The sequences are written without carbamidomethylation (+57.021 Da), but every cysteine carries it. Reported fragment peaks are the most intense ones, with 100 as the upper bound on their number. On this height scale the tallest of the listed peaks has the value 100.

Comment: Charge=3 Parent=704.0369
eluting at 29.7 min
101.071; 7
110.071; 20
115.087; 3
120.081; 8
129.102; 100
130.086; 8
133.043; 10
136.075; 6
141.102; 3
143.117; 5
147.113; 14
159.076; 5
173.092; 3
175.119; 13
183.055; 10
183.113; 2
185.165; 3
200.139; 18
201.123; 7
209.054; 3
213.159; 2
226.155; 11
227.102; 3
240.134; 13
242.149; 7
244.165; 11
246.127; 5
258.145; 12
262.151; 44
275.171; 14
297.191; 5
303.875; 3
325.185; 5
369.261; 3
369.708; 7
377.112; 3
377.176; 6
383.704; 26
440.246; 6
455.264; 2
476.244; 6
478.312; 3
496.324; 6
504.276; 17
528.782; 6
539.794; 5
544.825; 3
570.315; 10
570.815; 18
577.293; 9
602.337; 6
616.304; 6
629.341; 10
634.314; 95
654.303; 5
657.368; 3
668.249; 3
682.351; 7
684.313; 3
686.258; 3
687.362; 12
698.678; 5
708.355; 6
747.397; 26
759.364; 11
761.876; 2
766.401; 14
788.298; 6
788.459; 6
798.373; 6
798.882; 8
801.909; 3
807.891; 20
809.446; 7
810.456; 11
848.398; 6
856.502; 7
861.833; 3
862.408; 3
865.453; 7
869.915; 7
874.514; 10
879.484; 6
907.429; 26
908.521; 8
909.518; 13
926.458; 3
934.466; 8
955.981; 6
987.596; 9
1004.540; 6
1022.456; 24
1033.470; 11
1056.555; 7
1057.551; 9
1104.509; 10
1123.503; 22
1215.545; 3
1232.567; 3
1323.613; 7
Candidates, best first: {"AKPKAPPPSLTDCIGTVDSR": "99%"}
Molecular formula: C90H152N26O30S
Theoretical neutral mass: 2109.0888 Da
Explained intensity: 43%
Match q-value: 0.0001
Precursor neutral mass: 2109.089 Da
Peak identities:
- imm C(cam), 133.043
- y1, 175.119
- b2-NH3, 183.113
- b2, 200.139
- internal GTV-H2O, 240.134
- internal GTV, 258.145
- y2, 262.151
- b3, 297.191
- internal TDC, 377.112
- y3, 377.176
- y4, 476.244
- b5-H2O, 478.312
- b5, 496.324
- b11 2+, 544.825
- y5, 577.293
- b12 2+, 602.337
- y6-H2O, 616.304
- y6, 634.314
- b13 2+, 682.351
- y7, 747.397
- y14 2+, 759.364
- y15-H2O 2+, 798.882
- y15 2+, 807.891
- b9-H2O, 856.502
- b9, 874.514
- y8, 907.429
- y18 2+, 955.981
- b10, 987.596
- y9, 1022.456
- y10, 1123.503
- y12, 1323.613

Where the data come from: The sample derives from Homo sapiens. Conditions of this sample: material: right atrium biopsy; clinical group: mitral valve regurgitation; fraction: 2. Enzymatic digestion was performed using trypsin. Peptides were fragmented with HCD and the spectra were recorded on Q Exactive.